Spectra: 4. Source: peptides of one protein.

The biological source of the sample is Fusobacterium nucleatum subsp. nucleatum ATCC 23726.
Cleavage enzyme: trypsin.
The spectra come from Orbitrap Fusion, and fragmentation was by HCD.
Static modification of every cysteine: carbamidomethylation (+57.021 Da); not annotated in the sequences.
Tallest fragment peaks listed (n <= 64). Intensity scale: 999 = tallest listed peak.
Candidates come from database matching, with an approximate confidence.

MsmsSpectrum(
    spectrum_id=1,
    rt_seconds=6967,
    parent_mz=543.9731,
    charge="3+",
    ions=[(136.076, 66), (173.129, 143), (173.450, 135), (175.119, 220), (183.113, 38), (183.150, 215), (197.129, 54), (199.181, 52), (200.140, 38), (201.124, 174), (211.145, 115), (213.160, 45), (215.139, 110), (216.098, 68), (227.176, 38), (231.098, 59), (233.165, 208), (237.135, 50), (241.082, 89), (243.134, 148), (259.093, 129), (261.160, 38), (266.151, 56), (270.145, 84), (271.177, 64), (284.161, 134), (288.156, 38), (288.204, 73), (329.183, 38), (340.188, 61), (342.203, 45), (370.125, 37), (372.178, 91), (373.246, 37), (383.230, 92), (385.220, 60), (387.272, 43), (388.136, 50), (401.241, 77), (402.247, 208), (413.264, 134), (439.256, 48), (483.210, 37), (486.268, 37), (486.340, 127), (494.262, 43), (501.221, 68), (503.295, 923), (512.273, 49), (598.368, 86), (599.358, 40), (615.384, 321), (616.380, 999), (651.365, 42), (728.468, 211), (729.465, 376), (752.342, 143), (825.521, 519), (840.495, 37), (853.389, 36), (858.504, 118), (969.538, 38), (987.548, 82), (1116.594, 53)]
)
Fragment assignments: y1 (175.12); y2 (288.20); y3 (402.25); y4 (503.30); y5 (616.38); y6 (729.47); y7 (858.50); y8 (987.55); y9 (1116.59); b2 (201.12); b4 (401.24); y2-NH3 (271.18); y3-NH3 (385.22); y4-NH3 (486.27); y5-H2O (598.37); y5-NH3 (599.36); y7-H2O (840.50); y8-H2O (969.54); b2-H2O (183.11); b3-H2O (284.16); b4-H2O (383.23); a2 (173.13); a4 (373.25); int LT-H2O (197.13); int IL-CO (199.18); int VL (213.16); int LT (215.14); int TN (216.10); int IL (227.18); int EE-CO (231.10); int EE-H2O (241.08); int LE (243.13); int EE (259.09); int STV-H2O (270.15); int STV (288.16); int LTN (329.18); int VLE (342.20); int EEE-H2O (370.13); int LEE (372.18); int EEE (388.14); int LEEE (501.22)
Top candidate: LSTVLEEEILTNIR
Confidence in the match: 99%

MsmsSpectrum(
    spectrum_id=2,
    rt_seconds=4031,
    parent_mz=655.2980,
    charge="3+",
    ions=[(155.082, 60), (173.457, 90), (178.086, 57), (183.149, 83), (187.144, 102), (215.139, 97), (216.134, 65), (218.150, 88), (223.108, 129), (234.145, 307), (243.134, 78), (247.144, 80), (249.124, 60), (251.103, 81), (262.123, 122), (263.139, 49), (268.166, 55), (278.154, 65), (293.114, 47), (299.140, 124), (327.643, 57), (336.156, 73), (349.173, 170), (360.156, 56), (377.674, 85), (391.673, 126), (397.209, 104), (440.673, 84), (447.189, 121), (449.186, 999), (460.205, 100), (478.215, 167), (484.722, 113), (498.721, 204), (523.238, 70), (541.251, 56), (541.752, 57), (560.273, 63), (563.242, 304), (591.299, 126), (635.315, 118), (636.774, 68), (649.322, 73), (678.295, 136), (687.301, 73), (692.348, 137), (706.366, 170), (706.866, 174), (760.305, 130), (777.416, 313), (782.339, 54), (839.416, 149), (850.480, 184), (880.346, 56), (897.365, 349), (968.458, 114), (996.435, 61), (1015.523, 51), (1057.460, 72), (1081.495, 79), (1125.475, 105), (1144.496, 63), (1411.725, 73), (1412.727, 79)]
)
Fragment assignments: y2 (234.15); y3 (349.17); y4 (478.22); y5 (591.30); y6 (692.35); y7 (839.42); y8 (968.46); b4 (523.24); b4(2+) (262.12); b5(2+) (327.64); b6 (782.34); b6(2+) (391.67); b7 (897.37); b7(2+) (449.19); b8 (996.44); b8(2+) (498.72); b9 (1125.48); b9(2+) (563.24); b10(2+) (636.77); b11(2+) (687.30); y2-H2O (216.13); y4-H2O (460.21); b7-NH3 (880.35); b7-NH3(2+) (440.67); b11-H2O(2+) (678.30); int TI-CO (187.14); int TI (215.14); int IE (243.13); int FT (249.12)
Top candidate: HNRDMQDVEFTIEDSK
Confidence in the match: 99%

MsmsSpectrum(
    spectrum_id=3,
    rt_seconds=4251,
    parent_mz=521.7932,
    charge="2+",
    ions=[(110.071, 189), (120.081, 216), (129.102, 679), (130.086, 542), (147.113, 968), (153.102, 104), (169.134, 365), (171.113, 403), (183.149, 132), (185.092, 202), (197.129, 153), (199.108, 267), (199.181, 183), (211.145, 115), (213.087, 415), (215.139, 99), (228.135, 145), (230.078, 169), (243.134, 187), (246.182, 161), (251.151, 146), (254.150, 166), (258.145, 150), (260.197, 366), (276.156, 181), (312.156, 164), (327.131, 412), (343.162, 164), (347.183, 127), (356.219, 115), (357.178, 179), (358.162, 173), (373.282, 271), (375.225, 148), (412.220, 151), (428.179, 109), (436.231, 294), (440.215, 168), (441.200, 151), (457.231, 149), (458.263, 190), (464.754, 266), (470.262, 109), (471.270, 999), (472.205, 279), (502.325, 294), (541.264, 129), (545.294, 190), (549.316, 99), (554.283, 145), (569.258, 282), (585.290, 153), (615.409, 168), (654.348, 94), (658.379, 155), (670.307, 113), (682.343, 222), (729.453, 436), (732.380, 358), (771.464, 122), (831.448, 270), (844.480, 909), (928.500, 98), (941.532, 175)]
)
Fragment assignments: y1 (147.11); y2 (260.20); y3 (373.28); y4 (502.33); y5 (615.41); y6 (729.45); y7 (844.48); y8 (941.53); y8(2+) (471.27); b2 (199.11); b4 (428.18); b5 (541.26); b6 (670.31); y1-H2O (129.10); y1-NH3 (130.09); a2 (171.11); int PDN (327.13); int DNI (343.16); int IEL (356.22); int NIE (357.18); int PDNI (440.22); int NIEL (470.26); int DNIE (472.21); int PDNIE (569.26); int PDNIEL (682.34)
Top candidate: TPDNIELLK
Confidence in the match: 99%
Likely interfering peptide: LPVDELVEK/2 at m/z 521.30, with b2 (211.15); y2 (276.16); y3 (375.23); b5 (554.28); y6 (732.38); y7 (831.45); y8 (928.50)

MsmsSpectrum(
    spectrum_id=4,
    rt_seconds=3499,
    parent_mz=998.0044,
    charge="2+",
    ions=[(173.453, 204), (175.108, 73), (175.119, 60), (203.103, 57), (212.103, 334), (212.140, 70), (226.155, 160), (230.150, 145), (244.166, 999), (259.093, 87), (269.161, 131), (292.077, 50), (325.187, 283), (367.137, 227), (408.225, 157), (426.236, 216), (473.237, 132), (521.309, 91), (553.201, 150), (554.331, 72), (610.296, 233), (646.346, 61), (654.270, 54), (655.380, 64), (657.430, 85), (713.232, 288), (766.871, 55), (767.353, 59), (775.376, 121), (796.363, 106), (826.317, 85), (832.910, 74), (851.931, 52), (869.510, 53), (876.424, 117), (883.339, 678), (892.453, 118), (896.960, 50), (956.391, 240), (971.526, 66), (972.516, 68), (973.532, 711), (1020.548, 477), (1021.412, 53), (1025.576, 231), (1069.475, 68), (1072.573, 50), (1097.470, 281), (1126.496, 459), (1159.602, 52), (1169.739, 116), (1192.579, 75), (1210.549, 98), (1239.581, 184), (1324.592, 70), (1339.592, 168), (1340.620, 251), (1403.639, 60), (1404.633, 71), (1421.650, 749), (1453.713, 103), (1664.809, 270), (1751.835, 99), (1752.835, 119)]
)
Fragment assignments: y2 (244.17); y5 (473.24); y6 (610.30); y8 (796.36); y9 (956.39); y10 (1069.48); y11 (1126.50); y12 (1239.58); y13 (1340.62); y14 (1453.71); y16 (1664.81); y16(2+) (832.91); y17(2+) (896.96); b2 (203.10); b6 (655.38); b8 (869.51); b17 (1751.84); b17(2+) (876.42); y2-H2O (226.16); y15-H2O(2+) (775.38); a2 (175.11); int PNL (325.19); int HGGD (367.14); int PNLT (426.24); b17 M+1 (1752.84)
Top candidate: TTKPNLTIGICGEHGGDPK
Confidence in the match: 99%

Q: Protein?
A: Pyruvate, phosphate dikinase (ppdK, D5RDT8).

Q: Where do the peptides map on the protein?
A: LSTVLEEEILTNIR (56-69), TPDNIELLK (268-276), HNRDMQDVEFTIEDSK (296-311), TTKPNLTIGICGEHGGDPK (797-815).

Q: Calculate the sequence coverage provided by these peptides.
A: The sequence coverage is 58 of 851 residues, equal to 7%.